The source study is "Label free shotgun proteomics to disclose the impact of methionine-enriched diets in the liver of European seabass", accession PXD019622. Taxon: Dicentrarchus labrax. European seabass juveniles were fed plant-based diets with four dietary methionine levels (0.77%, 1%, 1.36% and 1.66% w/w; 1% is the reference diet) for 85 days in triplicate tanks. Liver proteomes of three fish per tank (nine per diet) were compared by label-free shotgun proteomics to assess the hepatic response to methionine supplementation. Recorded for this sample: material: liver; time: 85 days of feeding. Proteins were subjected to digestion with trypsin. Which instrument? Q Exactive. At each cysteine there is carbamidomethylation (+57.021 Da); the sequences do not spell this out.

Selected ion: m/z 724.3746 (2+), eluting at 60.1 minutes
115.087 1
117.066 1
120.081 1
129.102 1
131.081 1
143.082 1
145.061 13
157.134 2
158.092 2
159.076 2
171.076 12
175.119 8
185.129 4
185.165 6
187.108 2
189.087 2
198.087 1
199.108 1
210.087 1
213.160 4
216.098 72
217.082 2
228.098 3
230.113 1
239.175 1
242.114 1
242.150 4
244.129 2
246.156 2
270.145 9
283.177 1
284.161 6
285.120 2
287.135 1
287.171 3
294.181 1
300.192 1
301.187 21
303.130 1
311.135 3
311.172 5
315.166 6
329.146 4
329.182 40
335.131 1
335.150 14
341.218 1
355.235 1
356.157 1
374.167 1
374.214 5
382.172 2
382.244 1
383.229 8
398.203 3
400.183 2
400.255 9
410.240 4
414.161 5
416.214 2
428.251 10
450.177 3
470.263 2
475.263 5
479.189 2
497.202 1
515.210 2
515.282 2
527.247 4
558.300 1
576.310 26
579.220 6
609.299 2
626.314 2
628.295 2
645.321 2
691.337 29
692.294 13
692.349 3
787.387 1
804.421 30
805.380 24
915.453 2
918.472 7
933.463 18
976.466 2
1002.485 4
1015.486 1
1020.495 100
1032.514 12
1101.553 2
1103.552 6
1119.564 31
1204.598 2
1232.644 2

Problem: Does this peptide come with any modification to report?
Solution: No, there is none to report.

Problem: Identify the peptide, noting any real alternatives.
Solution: SGALVSEIDTTGAAR - 99%

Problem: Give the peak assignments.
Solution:
| m/z | ion |
|---|---|
| 1020.495 | y10 |
| 216.098 | b3 |
| 329.182 | b4 |
| 1119.564 | y11 |
| 804.421 | y8 |
| 691.337 | y7 |
| 576.310 | y6 |
| 301.187 | a4 |
| 933.463 | y9 |
| 145.061 | b2 |
| 428.251 | b5 |
| 400.255 | a5 |
| 175.119 | y1 |
| 185.165 | int(LV-CO) |
| 374.214 | y4 |
| 475.263 | y5 |
| 311.172 | b4-H2O |
| 213.160 | int(LV) |
| 1002.485 | y10-H2O |
| 410.240 | b5-H2O |
| 242.150 | int(GAL) |
| 185.129 | int(AL) |
| 157.134 | int(AL-CO) |
| 626.314 | b7-H2O |
| 1232.644 | y12 |
| 187.108 | int(VS) |
| 915.453 | y9-H2O |
| 1101.553 | y11-H2O |
| 217.082 | int(SE) |
| 246.156 | y2 |
| 515.282 | b6 |
| 158.092 | y1-NH3 |
| 189.087 | int(SE-CO) |
| 198.087 | b3-H2O |
| 341.218 | int(GALV) |
| 230.113 | int(TGA) |
| 300.192 | int(LVS) |
| 117.066 | a2 |
| 143.082 | int(AA) |
| 115.087 | int(AA-CO) |
| 558.300 | y6-H2O |
Likely also present: ASSTANIILEDCR, 2+, precursor 725.35. Ions: b2 159.076, y2 335.150, y3 450.177, y4 579.220, b7 645.321, y7 918.472, y8 1032.514, y9 1103.552, y10 1204.598